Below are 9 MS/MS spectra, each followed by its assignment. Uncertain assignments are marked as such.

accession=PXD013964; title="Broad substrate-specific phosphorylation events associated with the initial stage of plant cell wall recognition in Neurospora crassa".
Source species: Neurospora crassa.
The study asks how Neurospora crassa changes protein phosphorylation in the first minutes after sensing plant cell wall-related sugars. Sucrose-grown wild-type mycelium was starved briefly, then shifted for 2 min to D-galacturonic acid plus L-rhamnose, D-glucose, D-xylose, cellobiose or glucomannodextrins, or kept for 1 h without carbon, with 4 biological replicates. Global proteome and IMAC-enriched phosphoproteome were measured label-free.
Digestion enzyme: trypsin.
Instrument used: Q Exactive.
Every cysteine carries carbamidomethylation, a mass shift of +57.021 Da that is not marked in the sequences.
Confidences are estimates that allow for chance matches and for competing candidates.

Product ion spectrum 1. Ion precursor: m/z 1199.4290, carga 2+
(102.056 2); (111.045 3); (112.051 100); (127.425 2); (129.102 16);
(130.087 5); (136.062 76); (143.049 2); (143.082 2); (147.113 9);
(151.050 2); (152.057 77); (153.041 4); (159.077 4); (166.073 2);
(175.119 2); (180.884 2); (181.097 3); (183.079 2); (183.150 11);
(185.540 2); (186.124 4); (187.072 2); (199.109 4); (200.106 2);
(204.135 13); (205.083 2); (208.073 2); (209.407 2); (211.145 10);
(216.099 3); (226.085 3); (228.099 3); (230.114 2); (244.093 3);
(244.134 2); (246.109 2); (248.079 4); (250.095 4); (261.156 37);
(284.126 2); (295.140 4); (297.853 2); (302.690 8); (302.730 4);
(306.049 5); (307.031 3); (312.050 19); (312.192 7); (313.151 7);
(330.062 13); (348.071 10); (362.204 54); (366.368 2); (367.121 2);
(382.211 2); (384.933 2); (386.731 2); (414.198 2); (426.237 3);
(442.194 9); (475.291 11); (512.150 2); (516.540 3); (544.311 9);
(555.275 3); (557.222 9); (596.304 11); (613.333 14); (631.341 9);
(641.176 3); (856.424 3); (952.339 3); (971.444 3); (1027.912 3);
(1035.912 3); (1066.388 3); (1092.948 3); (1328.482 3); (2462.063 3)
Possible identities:
1. IPTNEDS(ph)DDDEDENSS(ph)ITGGK, 0.70
2. IPTNEDS(ph)DDDEDENS(ph)SITGGK, 0.25
Peak identities, assuming the first:
| m/z | ion |
|---|---|
| 102.056 | immonium E |
| 129.102 | y1-H2O |
| 130.087 | y1-NH3 |
| 147.113 | y1 |
| 183.150 | a2 |
| 186.124 | y2-H2O |
| 204.135 | y2 |
| 211.145 | b2 |
| 216.099 | internal TGG |
| 261.156 | y3 |
| 295.140 | internal PTN-H2O |
| 312.192 | b3 |
| 313.151 | internal PTN |
| 362.204 | y4 |
| 426.237 | b4 |
| 442.194 | internal PTNE |
| 475.291 | y5 |
| 544.311 | y6-H3PO4 |
| 555.275 | b5 |
| 557.222 | internal PTNED |
| 631.341 | y7-H3PO4 |
| 952.339 | b8 |
| 1328.482 | b12-H3PO4 |

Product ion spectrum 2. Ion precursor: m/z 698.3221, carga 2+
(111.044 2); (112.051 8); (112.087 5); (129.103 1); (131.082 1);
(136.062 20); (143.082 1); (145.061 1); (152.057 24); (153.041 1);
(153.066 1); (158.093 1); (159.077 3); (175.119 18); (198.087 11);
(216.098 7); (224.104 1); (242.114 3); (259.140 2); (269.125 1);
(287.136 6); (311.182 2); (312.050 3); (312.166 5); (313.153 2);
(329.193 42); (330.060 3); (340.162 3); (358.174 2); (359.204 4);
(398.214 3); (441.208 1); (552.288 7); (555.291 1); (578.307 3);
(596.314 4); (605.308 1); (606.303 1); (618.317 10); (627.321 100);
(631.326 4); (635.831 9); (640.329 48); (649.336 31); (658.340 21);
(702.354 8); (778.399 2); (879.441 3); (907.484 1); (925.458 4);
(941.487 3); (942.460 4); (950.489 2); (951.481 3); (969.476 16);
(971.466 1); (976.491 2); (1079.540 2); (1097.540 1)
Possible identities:
1. GSAAATSRPTS(ph)PGR, 0.98
Calculated monoisotopic mass: 1394.6304 Da
Mass error: -0.5 ppm
Bonds covered: 7 of 13
Peak identities:
| m/z | ion |
|---|---|
| 112.087 | immonium R-NH3 |
| 145.061 | b2 |
| 158.093 | y1-NH3 |
| 175.119 | y1 |
| 198.087 | b3-H2O |
| 216.098 | b3 |
| 259.140 | a4 |
| 269.125 | b4-H2O |
| 287.136 | b4 |
| 311.182 | y3-H2O |
| 312.166 | y3-NH3 |
| 329.193 | y3 |
| 340.162 | b5-H2O |
| 358.174 | b5 |
| 398.214 | y4-H3PO4 |
| 441.208 | b6-H2O |
| 596.314 | y6-H3PO4 |
| 649.336 | precursor-H3PO4(2+) |
| 702.354 | b8 |
| 969.476 | b11-H3PO4 |

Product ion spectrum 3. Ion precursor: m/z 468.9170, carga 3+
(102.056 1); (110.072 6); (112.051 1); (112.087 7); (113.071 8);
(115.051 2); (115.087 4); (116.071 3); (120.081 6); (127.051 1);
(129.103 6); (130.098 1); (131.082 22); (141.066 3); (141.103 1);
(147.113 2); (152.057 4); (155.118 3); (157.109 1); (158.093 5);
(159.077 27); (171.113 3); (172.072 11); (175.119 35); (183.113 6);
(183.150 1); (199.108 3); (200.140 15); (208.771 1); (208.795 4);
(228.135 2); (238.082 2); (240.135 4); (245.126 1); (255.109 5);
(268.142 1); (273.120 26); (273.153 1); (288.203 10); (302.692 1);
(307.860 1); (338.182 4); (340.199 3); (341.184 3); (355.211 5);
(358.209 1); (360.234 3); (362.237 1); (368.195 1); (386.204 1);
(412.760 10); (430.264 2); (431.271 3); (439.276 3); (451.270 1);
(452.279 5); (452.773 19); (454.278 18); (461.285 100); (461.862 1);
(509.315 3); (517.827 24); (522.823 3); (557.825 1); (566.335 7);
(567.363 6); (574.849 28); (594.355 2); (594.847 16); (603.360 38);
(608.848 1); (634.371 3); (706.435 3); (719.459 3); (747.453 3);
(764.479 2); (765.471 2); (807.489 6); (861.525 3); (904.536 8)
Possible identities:
1. TGNLPTRLPS(ph)LR, 0.98
Calculated monoisotopic mass: 1403.7286 Da
Mass error: +0.4 ppm
Bonds covered: 5 of 11
Peak identities:
| m/z | ion |
|---|---|
| 112.087 | immonium R-NH3 |
| 131.082 | a2 |
| 141.066 | b2-H2O |
| 157.109 | y1-H2O |
| 158.093 | y1-NH3 |
| 159.077 | b2 |
| 171.113 | internal PT-CO |
| 172.072 | internal GN |
| 175.119 | y1 |
| 199.108 | internal PT |
| 200.140 | internal NL-CO |
| 228.135 | internal NL |
| 245.126 | a3 |
| 255.109 | b3-H2O |
| 273.120 | b3 |
| 288.203 | y2 |
| 355.211 | internal PTR |
| 358.209 | a4 |
| 362.237 | y6-H3PO4(2+) |
| 368.195 | b4-H2O |
| 386.204 | b4 |
| 412.760 | y7-H3PO4(2+) |
| 454.278 | y4-H3PO4 |
| 461.285 | y8-H3PO4(2+) |
| 517.827 | y9-H3PO4(2+) |
| 567.363 | y5-H3PO4 |
| 574.849 | y10-H3PO4(2+) |
| 603.360 | y11-H3PO4(2+) |

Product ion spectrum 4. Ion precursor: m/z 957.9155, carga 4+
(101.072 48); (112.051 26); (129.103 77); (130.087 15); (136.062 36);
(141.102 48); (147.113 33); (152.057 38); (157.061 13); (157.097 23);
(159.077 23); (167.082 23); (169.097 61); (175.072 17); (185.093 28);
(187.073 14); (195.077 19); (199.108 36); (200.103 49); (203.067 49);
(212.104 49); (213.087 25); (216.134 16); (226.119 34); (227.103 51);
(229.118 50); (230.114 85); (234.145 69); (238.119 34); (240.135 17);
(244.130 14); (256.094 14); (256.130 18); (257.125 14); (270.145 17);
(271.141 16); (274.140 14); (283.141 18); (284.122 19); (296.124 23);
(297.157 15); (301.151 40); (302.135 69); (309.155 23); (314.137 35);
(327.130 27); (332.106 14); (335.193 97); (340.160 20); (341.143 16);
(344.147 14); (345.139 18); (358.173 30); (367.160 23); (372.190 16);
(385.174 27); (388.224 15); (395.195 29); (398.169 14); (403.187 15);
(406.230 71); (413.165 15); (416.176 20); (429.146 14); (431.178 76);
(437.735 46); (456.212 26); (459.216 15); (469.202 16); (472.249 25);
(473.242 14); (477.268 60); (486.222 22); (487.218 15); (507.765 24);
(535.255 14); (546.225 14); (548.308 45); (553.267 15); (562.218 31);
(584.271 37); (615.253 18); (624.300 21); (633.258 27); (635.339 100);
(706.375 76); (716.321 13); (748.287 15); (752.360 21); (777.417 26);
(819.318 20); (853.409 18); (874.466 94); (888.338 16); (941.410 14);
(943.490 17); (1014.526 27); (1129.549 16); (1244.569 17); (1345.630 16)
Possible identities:
1. SDVEMADASAAQTPAPESAAQTQQTDDAS(ph)PAASAAATSK, 0.99
Calculated monoisotopic mass: 3827.6317 Da
Mass error: +0.3 ppm
Bonds covered: 17 of 38
Peak identities:
| m/z | ion |
|---|---|
| 101.072 | immonium Q |
| 129.103 | y1-H2O |
| 130.087 | y1-NH3 |
| 141.102 | internal PA-CO |
| 147.113 | y1 |
| 159.077 | internal AS |
| 169.097 | internal PA |
| 175.072 | a2 |
| 187.073 | internal AD |
| 199.108 | internal TP |
| 200.103 | internal AQ |
| 203.067 | b2 |
| 212.104 | internal QT-H2O |
| 216.134 | y2-H2O |
| 226.119 | internal AAT-H2O |
| 227.103 | internal PE |
| 229.118 | internal VE |
| 230.114 | internal QT |
| 234.145 | y2 |
| 240.135 | internal PAA |
| 244.130 | internal AAT |
| 257.125 | internal QQ |
| 270.145 | internal TPA |
| 271.141 | internal AAQ |
| 274.140 | a3 |
| 283.141 | internal AQT-H2O |
| 284.122 | b3-H2O |
| 296.124 | internal PES-H2O |
| 301.151 | internal AQT |
| 302.135 | b3 |
| 314.137 | internal PES |
| 327.130 | internal QTD-H2O |
| 335.193 | y3 |
| 340.160 | internal QTQ-H2O |
| 344.147 | internal DVE |
| 345.139 | internal QTD |
| 358.173 | internal QTQ |
| 372.190 | internal AAQT |
| 385.174 | internal APES |
| 388.224 | y4-H2O |
| 395.195 | internal PAPE |
| 406.230 | y4 |
| 413.165 | b4-H2O |
| 431.178 | b4 |
| 437.735 | y10(2+) |
| 456.212 | internal PESAA |
| 472.249 | y11-H3PO4(2+) |
| 477.268 | y5 |
| 507.765 | y12-H3PO4(2+) |
| 548.308 | y6 |
| 553.267 | internal PAPESA |
| 562.218 | b5 |
| 584.271 | internal PESAAQ |
| 633.258 | b6 |
| 635.339 | y7 |
| 706.375 | y8 |
| 748.287 | b7 |
| 777.417 | y9 |
| 819.318 | b8 |
| 874.466 | y10 |
| 888.338 | b9-H2O |
| 943.490 | y11-H3PO4 |
| 1014.526 | y12-H3PO4 |
| 1129.549 | y13-H3PO4 |
| 1244.569 | y14-H3PO4 |
| 1345.630 | y15-H3PO4 |

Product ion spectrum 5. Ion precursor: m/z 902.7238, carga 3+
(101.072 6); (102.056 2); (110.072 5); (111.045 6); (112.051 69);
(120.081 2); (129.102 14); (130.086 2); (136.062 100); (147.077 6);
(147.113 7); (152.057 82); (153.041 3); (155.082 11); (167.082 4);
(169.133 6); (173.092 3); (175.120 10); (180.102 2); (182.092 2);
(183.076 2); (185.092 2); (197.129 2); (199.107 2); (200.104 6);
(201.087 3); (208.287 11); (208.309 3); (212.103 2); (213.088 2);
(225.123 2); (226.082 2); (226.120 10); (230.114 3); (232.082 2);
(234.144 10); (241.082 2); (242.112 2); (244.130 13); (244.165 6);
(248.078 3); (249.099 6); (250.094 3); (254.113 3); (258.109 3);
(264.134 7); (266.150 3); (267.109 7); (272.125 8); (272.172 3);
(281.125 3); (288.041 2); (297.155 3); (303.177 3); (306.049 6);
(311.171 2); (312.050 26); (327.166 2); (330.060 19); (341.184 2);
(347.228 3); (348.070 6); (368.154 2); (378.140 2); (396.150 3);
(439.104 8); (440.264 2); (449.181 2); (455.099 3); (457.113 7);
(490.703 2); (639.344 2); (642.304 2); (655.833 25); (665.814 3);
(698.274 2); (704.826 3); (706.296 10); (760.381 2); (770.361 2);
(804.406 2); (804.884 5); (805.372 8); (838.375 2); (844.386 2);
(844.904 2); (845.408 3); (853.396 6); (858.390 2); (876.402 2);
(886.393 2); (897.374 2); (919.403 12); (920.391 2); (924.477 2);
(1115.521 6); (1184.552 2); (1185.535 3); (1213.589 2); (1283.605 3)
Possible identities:
1. EHEASGSAQTQAQVS(ph)PVNVNCEQR, 0.85
2. other, 0.15
Calculated monoisotopic mass: 2705.1501 Da
Mass error: -0.2 ppm
Bonds covered: 10 of 23
Peak identities:
| m/z | ion |
|---|---|
| 101.072 | immonium Q |
| 102.056 | a1 |
| 110.072 | immonium H |
| 175.120 | y1 |
| 249.099 | b2-H2O |
| 267.109 | b2 |
| 303.177 | y2 |
| 368.154 | a3 |
| 378.140 | b3-H2O |
| 396.150 | b3 |
| 449.181 | b9(2+) |
| 490.703 | b10-H2O(2+) |
| 642.304 | y11-H3PO4(2+) |
| 698.274 | b7 |
| 706.296 | y5 |
| 805.372 | y6 |
| 845.408 | b17-H3PO4(2+) |
| 897.374 | b9 |
| 919.403 | y7 |
| 1115.521 | y9 |
| 1184.552 | y10-H3PO4 |
| 1283.605 | y11-H3PO4 |

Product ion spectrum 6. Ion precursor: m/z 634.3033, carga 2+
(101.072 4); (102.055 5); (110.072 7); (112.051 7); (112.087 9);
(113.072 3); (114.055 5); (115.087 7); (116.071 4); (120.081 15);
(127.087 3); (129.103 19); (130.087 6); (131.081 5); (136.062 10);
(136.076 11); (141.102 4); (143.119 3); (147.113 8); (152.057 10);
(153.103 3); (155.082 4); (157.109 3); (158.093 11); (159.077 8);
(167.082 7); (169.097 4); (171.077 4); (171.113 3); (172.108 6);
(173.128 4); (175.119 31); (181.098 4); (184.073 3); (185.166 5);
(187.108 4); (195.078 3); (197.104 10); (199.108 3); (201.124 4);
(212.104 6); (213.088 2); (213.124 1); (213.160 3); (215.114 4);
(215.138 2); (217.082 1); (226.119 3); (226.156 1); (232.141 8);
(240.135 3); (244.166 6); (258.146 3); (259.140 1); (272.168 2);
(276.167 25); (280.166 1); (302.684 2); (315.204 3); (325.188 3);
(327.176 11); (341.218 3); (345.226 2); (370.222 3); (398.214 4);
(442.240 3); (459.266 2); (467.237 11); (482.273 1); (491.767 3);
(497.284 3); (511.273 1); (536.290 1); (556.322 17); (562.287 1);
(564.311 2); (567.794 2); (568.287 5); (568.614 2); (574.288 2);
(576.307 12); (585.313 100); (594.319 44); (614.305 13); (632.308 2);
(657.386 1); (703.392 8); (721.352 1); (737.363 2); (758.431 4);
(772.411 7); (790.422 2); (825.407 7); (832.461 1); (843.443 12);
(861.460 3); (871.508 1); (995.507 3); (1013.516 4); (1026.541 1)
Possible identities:
1. (ac)-AGRAS(ph)FPNLGR, 0.99
Calculated monoisotopic mass: 1266.5870 Da
Mass error: +4.0 ppm
Bonds covered: 10 of 10
Peak identities:
| m/z | ion |
|---|---|
| 112.087 | immonium R-NH3 |
| 114.055 | b1 |
| 120.081 | immonium F |
| 143.119 | internal LG-CO |
| 157.109 | y1-H2O |
| 158.093 | y1-NH3 |
| 171.077 | b2 |
| 171.113 | internal LG |
| 175.119 | y1 |
| 212.104 | internal PN |
| 215.114 | y2-NH3 |
| 232.141 | y2 |
| 325.188 | internal PNL |
| 327.176 | b3 |
| 345.226 | y3 |
| 370.222 | a4 |
| 398.214 | b4 |
| 442.240 | y4-NH3 |
| 459.266 | y4 |
| 467.237 | b5-H3PO4 |
| 556.322 | y5 |
| 585.313 | precursor-H3PO4(2+) |
| 614.305 | b6-H3PO4 |
| 703.392 | y6 |
| 772.411 | y7-H3PO4 |
| 825.407 | b8-H3PO4 |
| 843.443 | y8-H3PO4 |
| 995.507 | b10-H3PO4 |

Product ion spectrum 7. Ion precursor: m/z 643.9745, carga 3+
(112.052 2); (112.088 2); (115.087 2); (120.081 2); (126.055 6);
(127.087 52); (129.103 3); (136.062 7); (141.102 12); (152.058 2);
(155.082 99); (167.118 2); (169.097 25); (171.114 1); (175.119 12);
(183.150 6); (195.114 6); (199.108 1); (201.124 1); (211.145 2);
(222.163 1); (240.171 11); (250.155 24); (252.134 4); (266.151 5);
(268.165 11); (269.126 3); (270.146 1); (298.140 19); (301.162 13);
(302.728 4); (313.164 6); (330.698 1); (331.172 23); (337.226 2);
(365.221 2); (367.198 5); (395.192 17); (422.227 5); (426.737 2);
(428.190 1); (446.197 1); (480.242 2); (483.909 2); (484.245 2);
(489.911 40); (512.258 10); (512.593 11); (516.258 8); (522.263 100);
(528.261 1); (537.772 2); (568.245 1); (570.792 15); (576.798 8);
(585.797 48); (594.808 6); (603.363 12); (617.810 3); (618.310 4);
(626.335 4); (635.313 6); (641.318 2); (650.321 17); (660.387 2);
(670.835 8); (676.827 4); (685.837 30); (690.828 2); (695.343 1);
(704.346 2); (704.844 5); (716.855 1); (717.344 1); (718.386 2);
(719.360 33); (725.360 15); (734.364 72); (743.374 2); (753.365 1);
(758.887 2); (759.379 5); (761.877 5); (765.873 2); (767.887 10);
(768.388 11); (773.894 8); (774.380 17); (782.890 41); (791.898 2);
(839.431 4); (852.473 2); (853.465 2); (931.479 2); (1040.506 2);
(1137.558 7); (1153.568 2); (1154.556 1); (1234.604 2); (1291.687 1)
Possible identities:
1. GPLPPAEPTEQIRDSS(ph)R, 0.65
2. GPLPPAEPTEQIRDS(ph)SR, 0.35
Peak identities, assuming the first:
| m/z | ion |
|---|---|
| 112.088 | immonium R-NH3 |
| 127.087 | a2 |
| 141.102 | internal PA-CO |
| 155.082 | b2 |
| 167.118 | internal PP-CO |
| 169.097 | internal PA |
| 171.114 | internal PT-CO |
| 175.119 | y1 |
| 183.150 | internal PL-CO |
| 195.114 | internal PP |
| 199.108 | internal PT |
| 211.145 | internal PL |
| 240.171 | a3 |
| 250.155 | b3-H2O |
| 266.151 | internal PPA |
| 268.165 | b3 |
| 298.140 | internal PAE |
| 331.172 | y3-H3PO4 |
| 337.226 | a4 |
| 365.221 | b4 |
| 395.192 | internal PPAE |
| 422.227 | y7-H3PO4(2+) |
| 446.197 | y4-H3PO4 |
| 585.797 | y10-H3PO4(2+) |
| 650.321 | y11-H3PO4(2+) |
| 685.837 | y12-H3PO4(2+) |
| 734.364 | y13-H3PO4(2+) |
| 782.890 | y14-H3PO4(2+) |
| 839.431 | y15-H3PO4(2+) |

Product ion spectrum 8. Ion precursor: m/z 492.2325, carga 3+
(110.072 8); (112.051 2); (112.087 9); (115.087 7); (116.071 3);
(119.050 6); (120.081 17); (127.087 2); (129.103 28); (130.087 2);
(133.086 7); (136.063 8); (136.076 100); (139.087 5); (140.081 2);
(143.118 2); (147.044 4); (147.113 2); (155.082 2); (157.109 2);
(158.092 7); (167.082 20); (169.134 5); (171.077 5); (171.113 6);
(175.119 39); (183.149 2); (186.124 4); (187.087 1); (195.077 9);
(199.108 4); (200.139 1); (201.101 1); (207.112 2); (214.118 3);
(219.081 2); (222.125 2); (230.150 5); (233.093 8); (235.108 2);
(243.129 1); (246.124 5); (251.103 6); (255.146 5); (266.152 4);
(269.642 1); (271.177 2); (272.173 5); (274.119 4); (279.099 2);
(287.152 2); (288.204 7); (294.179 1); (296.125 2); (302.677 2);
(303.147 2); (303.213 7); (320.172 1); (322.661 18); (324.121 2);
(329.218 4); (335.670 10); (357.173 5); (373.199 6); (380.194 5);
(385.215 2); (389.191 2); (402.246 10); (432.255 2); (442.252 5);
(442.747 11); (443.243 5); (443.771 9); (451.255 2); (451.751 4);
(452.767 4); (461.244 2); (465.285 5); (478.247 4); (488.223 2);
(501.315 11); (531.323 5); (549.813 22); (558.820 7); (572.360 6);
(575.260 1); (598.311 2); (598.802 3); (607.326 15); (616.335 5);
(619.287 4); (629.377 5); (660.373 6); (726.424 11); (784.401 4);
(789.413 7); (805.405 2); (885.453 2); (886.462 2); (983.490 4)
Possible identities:
1. YDFRS(ph)PGAVNLR, 0.99
Calculated monoisotopic mass: 1473.6766 Da
Mass error: -0.6 ppm
Bonds covered: 8 of 11
Peak identities:
| m/z | ion |
|---|---|
| 112.087 | immonium R-NH3 |
| 120.081 | immonium F |
| 127.087 | internal PG-CO |
| 136.076 | immonium Y |
| 143.118 | internal AV-CO |
| 155.082 | internal PG |
| 157.109 | y1-H2O |
| 158.092 | y1-NH3 |
| 171.113 | internal AV |
| 175.119 | y1 |
| 186.124 | internal VN-CO |
| 214.118 | internal VN |
| 251.103 | a2 |
| 271.177 | y2-NH3 |
| 279.099 | b2 |
| 288.204 | y2 |
| 385.215 | y3-NH3 |
| 402.246 | y3 |
| 501.315 | y4 |
| 549.813 | y10-H3PO4(2+) |
| 572.360 | y5 |
| 598.802 | y10(2+) |
| 607.326 | y11-H3PO4(2+) |
| 629.377 | y6 |
| 726.424 | y7 |

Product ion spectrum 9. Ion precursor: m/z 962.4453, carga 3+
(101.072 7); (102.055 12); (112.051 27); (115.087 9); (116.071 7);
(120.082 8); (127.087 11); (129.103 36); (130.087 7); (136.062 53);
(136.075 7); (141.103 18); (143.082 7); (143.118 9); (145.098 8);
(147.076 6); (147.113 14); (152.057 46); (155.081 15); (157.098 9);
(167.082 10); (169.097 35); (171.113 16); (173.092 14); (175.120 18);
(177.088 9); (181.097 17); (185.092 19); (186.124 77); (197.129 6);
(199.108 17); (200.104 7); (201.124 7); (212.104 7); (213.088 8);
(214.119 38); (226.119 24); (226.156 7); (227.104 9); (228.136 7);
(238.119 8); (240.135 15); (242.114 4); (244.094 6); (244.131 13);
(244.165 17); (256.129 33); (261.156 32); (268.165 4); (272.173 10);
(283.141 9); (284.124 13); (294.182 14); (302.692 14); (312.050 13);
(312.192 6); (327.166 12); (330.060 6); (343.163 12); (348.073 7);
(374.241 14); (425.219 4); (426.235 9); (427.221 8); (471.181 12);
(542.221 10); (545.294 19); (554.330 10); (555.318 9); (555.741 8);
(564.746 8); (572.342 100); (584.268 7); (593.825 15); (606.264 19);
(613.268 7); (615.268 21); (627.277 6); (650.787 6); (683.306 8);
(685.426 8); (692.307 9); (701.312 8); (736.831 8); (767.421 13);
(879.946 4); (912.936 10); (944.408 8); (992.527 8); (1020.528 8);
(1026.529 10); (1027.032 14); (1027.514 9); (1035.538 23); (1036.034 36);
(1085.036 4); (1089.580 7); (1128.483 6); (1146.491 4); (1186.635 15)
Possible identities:
1. SPAAGQDSTETTT(ph)ATAAAGASSDALPTLNK, 0.25
2. SPAAGQDSTET(ph)TTATAAAGASSDALPTLNK, 0.15
3. SPAAGQDS(ph)TETTTATAAAGASSDALPTLNK, 0.15
4. SPAAGQDSTETT(ph)TATAAAGASSDALPTLNK, 0.10
5. other, 0.35
Peak identities, assuming the first:
| m/z | ion |
|---|---|
| 101.072 | immonium Q |
| 102.055 | immonium E |
| 129.103 | y1-H2O |
| 130.087 | y1-NH3 |
| 147.113 | y1 |
| 157.098 | a2 |
| 167.082 | b2-H2O |
| 185.092 | b2 |
| 200.104 | internal AAG |
| 214.119 | internal AAA |
| 228.136 | a3 |
| 238.119 | b3-H2O |
| 240.135 | internal PAA |
| 244.131 | y2-NH3 |
| 256.129 | b3 |
| 261.156 | y2 |
| 294.182 | internal LPT-H2O |
| 312.192 | internal LPT |
| 327.166 | b4 |
| 374.241 | y3 |
| 426.235 | internal PTLN |
| 554.330 | y5-H2O |
| 555.318 | y5-NH3 |
| 572.342 | y5 |
| 627.277 | b7 |
| 685.426 | y6 |
| 944.408 | b10 |
| 1128.483 | b12-H2O |
| 1146.491 | b12 |